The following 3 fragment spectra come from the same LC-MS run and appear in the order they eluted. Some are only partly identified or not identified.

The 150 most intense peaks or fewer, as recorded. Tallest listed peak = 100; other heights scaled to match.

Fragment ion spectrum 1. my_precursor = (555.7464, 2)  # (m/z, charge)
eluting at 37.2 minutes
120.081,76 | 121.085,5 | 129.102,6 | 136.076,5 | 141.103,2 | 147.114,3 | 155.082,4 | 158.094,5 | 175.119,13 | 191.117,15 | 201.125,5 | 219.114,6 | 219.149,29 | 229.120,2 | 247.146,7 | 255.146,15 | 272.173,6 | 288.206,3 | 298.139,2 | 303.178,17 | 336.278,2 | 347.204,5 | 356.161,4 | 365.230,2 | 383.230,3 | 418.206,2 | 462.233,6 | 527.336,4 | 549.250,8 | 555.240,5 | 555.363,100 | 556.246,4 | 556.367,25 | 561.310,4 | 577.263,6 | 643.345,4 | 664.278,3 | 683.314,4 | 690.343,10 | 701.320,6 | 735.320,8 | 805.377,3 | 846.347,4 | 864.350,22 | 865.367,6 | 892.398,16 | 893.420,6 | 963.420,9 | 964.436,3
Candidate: FVEAN(deam)MDGAR
Match probability: 99%
Theoretical neutral mass: 1109.4812 Da
Annotation: y1 175.119, y3 303.178, y4 418.206, y5 549.250, y6 664.278, y7 735.320, y8 864.350, y9 963.420, b2 247.146, y1-NH3 158.094, y8-H2O 846.347, a2 219.149, internal-VE-CO 201.125, internal-VE 229.120, F immonium 120.081, F immonium isotope 121.085

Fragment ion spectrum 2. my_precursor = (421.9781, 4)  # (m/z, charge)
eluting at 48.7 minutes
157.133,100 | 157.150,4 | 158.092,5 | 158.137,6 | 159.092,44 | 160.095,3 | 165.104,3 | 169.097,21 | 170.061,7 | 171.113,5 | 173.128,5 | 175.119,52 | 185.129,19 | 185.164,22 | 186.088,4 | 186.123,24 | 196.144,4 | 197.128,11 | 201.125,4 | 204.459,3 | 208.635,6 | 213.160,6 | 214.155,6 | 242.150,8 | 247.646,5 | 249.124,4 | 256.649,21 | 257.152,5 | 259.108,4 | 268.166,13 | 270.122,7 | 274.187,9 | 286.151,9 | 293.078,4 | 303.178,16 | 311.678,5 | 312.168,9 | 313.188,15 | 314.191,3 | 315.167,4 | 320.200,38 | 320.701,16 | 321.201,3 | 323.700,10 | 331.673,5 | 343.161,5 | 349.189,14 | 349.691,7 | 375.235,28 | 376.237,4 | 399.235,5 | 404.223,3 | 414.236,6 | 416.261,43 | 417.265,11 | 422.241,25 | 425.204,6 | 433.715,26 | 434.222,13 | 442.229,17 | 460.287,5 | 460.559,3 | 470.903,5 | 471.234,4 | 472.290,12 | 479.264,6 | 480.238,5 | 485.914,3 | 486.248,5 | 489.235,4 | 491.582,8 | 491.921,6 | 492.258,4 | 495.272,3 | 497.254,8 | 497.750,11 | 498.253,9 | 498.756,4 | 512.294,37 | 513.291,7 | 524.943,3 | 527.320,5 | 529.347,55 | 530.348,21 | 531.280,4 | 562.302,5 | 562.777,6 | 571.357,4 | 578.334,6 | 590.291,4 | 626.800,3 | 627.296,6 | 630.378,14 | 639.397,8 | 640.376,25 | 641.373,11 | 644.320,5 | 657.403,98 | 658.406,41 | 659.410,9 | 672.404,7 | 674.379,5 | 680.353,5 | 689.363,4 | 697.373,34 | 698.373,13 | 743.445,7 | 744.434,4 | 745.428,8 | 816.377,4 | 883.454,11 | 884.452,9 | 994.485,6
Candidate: IVK(cam)EFQWGQHTVR
Match probability: 60%
Next best: (cam)-IVKEFQWGQHTVR (confidence 15%)
Localization is not certain.
Annotation under the best match: y1 175.119, y2 274.187, y3 375.235, y4 512.294, y4++ 256.649, y6 697.373, y6++ 349.189, y7 883.454, y7++ 442.229, y10++ 644.320, y11+++ 491.582, b2 213.160, b4 527.320, b5 674.379, y1-NH3 158.092, y4-NH3 495.272, y4-H2O++ 247.646, y5-H2O++ 311.678, y5-NH3++ 312.168, y6-NH3 680.353, y7-NH3++ 433.715, y8-NH3 994.485, y8-H2O++ 497.254, y8-NH3++ 497.750, b7-NH3++ 486.248, a2 185.164, p+++ 562.302, internal-VK(cam)E 414.236, internal-K(cam)EFQ 590.291, W immonium 159.092, W immonium isotope 160.095, y4++ isotope 257.152, y6++ isotope 349.691, y3 isotope 376.237, y11+++ isotope 491.921, y11+++ 2nd isotope 492.258, y8-NH3++ isotope 498.253, y8-NH3++ 2nd isotope 498.756, y6 isotope 698.373, y7 isotope 884.452

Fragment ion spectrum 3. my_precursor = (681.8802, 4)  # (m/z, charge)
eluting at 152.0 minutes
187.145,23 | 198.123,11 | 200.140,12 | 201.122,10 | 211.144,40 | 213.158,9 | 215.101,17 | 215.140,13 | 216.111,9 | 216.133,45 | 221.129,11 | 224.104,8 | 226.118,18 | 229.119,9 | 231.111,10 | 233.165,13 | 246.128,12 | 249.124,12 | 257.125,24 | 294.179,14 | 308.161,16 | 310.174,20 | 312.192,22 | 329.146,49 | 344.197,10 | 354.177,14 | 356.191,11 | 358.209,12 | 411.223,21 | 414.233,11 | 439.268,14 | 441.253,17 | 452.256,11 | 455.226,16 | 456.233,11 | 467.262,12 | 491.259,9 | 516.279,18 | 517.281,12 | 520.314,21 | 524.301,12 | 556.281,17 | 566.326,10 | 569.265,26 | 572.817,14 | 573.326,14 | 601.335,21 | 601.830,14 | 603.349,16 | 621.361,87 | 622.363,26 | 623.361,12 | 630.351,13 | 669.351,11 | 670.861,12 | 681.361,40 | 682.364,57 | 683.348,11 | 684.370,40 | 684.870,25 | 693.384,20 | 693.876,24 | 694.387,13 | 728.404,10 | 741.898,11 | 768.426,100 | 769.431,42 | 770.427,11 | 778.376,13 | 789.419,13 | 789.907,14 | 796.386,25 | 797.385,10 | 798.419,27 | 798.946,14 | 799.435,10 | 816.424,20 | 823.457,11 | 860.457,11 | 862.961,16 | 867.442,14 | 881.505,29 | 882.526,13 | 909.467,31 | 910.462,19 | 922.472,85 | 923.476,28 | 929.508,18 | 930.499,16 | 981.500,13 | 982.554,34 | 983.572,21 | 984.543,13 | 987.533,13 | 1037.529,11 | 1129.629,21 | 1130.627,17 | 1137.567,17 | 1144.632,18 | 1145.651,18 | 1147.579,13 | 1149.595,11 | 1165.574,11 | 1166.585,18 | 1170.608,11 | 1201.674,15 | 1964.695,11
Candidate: SKPDGK(cam)TIFIGPSPLFTIFPLTYK
Match probability: 70%
Annotation: y2 310.174, y3 411.223, y4 524.301, y5 621.361, y6 768.426, y7 881.505, y7++ 441.253, y8 982.554, y9 1129.629, b2 216.133, b9++ 516.279, b10 1144.632, b10++ 572.817, b11 1201.674, b11++ 601.335, b13++ 693.384, b14++ 741.898, y5-H2O 603.349, b2-H2O 198.123, b8-NH3 867.442, b13-H2O++ 684.370, b15-H2O++ 789.419, b16-H2O++ 862.961, internal-PLT-H2O 294.179, internal-PLT 312.192, internal-PLF 358.209, internal-PDGK(cam) 455.226, internal-PDGK(cam)TI 669.351, y5 isotope 622.363, b13-H2O++ isotope 684.870, y6 isotope 769.431, y9 isotope 1130.627

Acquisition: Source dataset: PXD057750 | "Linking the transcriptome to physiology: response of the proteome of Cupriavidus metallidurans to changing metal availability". Sampled organism(s): Cupriavidus metallidurans CH34. Recorded for this sample: medium: Tris-buffered mineral salt medium with sodium gluconate. Digestion protease: trypsin. The measurements used Orbitrap Exploris 480 as the mass spectrometer and HCD for fragmentation.